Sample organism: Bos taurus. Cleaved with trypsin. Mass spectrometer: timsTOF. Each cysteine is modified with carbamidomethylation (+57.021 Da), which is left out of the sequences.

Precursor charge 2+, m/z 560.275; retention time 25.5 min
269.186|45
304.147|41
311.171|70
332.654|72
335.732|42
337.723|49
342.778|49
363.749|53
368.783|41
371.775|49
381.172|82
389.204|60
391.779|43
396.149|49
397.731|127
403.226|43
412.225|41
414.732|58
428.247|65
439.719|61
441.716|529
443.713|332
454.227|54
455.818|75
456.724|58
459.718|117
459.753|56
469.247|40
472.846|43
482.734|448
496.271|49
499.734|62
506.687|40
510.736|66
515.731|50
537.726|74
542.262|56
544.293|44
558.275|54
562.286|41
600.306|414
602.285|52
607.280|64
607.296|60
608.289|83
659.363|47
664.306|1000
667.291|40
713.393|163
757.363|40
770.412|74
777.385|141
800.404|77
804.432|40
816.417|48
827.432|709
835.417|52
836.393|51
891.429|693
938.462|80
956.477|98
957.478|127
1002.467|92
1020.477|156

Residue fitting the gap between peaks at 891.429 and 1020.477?
The gap amounts to 129.048; the matching residue is glutamate (E) at residue mass 129.043.

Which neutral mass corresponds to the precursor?
It is 1118.535 Da, since (m/z − 1.00728) × 2 gives that value.

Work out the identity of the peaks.
403.226 y3 +LDR | 607.280 y5 +GM(ox) | 304.147 y5^2+ | 664.306 y6 +G | 332.654 y6^2+ | 777.385 y7 +L | 389.204 y7^2+ | 891.429 y9 +GG | 1020.477 y10 +E | 510.736 y10^2+ | 600.306 y6-CH4SO | 713.393 y7-CH4SO | 770.412 y8-CH4SO | 816.417 y8-H2O | 827.432 y9-CH4SO | 956.477 y10-CH4SO | 1002.467 y10-H2O

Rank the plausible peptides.
VEGGLGGM(ox)LDR
Reliability: 0.99

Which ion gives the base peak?
m/z 664.306 is y6: the last 6 residues (GGMLDR), charge 1+.